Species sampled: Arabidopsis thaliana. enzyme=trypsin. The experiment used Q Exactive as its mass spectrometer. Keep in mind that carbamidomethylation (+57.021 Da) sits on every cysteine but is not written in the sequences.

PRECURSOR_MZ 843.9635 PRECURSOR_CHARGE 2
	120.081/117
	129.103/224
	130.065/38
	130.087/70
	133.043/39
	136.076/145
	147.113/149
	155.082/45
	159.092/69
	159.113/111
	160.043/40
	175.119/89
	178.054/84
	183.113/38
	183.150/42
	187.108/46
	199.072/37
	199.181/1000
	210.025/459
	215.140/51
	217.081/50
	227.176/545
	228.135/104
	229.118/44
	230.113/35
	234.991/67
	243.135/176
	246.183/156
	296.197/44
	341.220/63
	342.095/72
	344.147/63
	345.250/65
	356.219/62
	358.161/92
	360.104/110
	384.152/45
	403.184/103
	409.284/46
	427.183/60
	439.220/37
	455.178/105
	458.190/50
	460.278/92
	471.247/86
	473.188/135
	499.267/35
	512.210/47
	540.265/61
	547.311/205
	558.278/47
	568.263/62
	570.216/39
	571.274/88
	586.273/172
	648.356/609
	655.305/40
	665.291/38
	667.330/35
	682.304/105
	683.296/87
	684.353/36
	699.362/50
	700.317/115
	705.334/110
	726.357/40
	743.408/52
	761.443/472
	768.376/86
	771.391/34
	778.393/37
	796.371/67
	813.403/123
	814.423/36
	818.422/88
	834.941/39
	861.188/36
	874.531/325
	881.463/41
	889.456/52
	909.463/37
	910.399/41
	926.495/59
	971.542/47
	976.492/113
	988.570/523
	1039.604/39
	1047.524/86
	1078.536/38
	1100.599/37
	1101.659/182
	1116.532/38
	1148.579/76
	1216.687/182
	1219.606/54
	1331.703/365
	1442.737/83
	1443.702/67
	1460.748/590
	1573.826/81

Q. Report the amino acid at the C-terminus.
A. K (lysine).

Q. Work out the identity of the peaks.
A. y1 = 147.113, y2 = 246.183, y3 = 345.250, y4 = 460.278, y5 = 547.311, y6 = 648.356, y7 = 761.443, y8 = 874.531, y9 = 988.570, y10 = 1101.659, y11 = 1216.687, y12 = 1331.703, y13 = 1460.748, y14 = 1573.826, b2 = 227.176, b3 = 356.219, b4 = 471.247, b5 = 586.273, b6 = 699.362, b7 = 813.403, b8 = 926.495, y1-H2O = 129.103, y1-NH3 = 130.087, y9-NH3 = 971.542, y13-H2O = 1442.737, b5-H2O = 568.263, b7-NH3 = 796.371, b8-NH3 = 909.463, a2 = 199.181, a5 = 558.278, internal IT = 215.140, internal LN = 228.135, internal DL = 229.118, internal LE = 243.135, internal LNL = 341.220, internal EDD-H2O = 342.095, internal DDL = 344.147, internal LED = 358.161, internal EDD = 360.104, internal TSDV = 403.184, internal DDLN = 458.190, internal LEDD = 473.188

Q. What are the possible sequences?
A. ILEDDLNLITSDVVK
Probability: 0.99

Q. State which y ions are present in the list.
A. y1, y2, y3, y4, y5, y6, y7, y8, y9, y10, y11, y12, y13 and y14.

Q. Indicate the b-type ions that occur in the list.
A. b2, b3, b4, b5, b6, b7 and b8.